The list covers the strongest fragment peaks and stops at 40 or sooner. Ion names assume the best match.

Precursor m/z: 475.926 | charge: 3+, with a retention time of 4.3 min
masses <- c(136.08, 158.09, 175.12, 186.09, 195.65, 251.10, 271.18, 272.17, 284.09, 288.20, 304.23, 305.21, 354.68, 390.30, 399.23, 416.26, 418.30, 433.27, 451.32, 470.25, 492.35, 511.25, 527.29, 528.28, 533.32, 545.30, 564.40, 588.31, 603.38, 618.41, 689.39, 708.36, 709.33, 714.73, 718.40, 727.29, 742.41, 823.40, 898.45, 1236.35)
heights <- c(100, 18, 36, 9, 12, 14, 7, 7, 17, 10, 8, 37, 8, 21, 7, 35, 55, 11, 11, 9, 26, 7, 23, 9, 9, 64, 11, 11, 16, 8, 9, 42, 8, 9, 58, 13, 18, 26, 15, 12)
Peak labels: 136.08 -> imm(Y) | 545.30 -> y4 | 718.40 -> b4 | 418.30 -> b1 | 708.36 -> y5 | 305.21 -> cleaved tag | 175.12 -> y1 | 416.26 -> y3 | 823.40 -> y6 | 527.29 -> y4-H2O | 390.30 -> a1 | 158.09 -> y1-NH3 | 603.38 -> b3 | 288.20 -> y2 | 186.09 -> internal-GQ | 528.28 -> y4-NH3 | 470.25 -> precursor-NH3+++ | 354.68 -> y5++ | 399.23 -> y3-NH3 | 271.18 -> y2-NH3
Peptide: [+304.2071]-LGQDYEQLR
Assignment confidence: very strong, 99%
Mods: a TMTpro tag on the N-terminus; Formula: C56[13C]7H101N15[15N]2O20; Calculated mass: 1424.7584 Da; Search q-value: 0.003; Specificity: one end was not made by the enzyme

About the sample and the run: The material is from Homo sapiens. Digested with trypsin. Fragmentation was carried out by HCD, with Orbitrap Astral as the instrument.